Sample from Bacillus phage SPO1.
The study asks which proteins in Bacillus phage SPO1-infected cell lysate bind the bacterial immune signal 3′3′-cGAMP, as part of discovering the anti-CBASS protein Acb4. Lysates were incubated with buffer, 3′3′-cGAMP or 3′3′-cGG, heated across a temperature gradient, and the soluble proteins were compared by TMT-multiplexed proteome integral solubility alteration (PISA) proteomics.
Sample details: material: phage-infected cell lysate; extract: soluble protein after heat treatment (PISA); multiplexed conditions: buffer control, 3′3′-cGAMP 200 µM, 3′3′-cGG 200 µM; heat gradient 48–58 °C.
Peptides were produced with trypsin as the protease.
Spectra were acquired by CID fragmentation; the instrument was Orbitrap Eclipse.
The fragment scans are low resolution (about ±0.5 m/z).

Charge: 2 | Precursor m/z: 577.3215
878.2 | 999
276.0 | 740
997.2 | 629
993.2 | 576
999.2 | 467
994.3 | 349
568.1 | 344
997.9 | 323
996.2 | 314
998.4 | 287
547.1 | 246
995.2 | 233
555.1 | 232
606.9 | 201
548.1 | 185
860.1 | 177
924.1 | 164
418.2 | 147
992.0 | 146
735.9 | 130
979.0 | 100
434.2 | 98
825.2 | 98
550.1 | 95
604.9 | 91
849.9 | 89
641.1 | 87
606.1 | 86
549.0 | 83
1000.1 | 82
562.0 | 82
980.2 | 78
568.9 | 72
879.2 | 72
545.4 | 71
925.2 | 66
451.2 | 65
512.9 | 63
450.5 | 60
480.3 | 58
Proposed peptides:
#1 (+304.21)-IETTETR (70%)
Observed mass: 1152.628 Da
Fragment ions:
276.0	y2
418.2	b1
547.1	b2
568.1	parent-18^2
606.9	y5
735.9	y6
860.1	b5-18
878.2	b5
879.2	b5+i